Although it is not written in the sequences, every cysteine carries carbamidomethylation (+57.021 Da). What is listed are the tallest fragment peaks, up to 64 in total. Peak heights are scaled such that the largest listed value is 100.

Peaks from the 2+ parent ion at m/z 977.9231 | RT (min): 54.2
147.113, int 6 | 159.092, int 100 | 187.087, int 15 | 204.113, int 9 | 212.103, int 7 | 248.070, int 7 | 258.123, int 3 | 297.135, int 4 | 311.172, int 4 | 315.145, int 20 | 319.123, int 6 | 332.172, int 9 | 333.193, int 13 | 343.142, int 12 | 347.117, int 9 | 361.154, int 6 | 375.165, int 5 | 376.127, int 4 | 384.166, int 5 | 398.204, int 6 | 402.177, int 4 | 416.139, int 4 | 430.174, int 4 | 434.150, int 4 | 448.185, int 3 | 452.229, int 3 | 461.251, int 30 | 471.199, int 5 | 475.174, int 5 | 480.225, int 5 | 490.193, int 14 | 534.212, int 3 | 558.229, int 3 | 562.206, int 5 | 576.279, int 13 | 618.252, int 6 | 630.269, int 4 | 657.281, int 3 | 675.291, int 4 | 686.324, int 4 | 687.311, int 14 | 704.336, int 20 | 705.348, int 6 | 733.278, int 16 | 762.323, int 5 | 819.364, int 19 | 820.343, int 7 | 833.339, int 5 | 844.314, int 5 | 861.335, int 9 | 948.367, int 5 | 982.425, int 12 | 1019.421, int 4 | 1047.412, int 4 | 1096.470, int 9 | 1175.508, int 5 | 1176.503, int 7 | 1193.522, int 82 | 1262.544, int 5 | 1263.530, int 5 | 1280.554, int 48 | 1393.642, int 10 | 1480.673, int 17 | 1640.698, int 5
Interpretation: GAWCSLSPNYDQDGAWK
Probability: 0.99
Modified residues: only the fixed ones
Calculated mass: 1953.8316 Da
Explained intensity: 83%
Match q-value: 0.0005
Precursor neutral mass: 1953.832 Da
Residues the ladder does not order: G1-W3, G14-A15
Interpreted peaks:
159.092  immonium W
1193.522  y10
1280.554  y11
461.251  y4
315.145  b3
704.336  y6
819.364  y7
1480.673  y13
733.278  internal PNYDQD
687.311  y6-17
490.193  internal PNYD
576.279  y5
333.193  y2
982.425  y8
343.142  internal CSL-18
1393.642  y12
347.117  internal WC
1096.470  y9
1176.503  y10-17
212.103  internal PN
248.070  internal CS
147.113  y1
319.123  internal WC-28
618.252  internal PNYDQ
361.154  internal CSL
1262.544  y11-18
562.206  b5
375.165  internal PNY
1263.530  y11-17
1640.698  y14
475.174  b4
762.323  b7
1175.508  y10-18
297.135  b3-18
675.291  b6
686.324  y6-18
430.174  internal DGAW
416.139  internal DQDG
434.150  internal WCS
258.123  internal AW
657.281  b6-18
534.212  a5
448.185  internal CSLS

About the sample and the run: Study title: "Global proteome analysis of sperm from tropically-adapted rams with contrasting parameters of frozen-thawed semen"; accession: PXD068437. The sample was prepared from Ovis aries. Recorded for this sample: strain: hair sheep. Enzyme used for proteolysis: trypsin. Tandem mass spectra were obtained on Q Exactive Plus.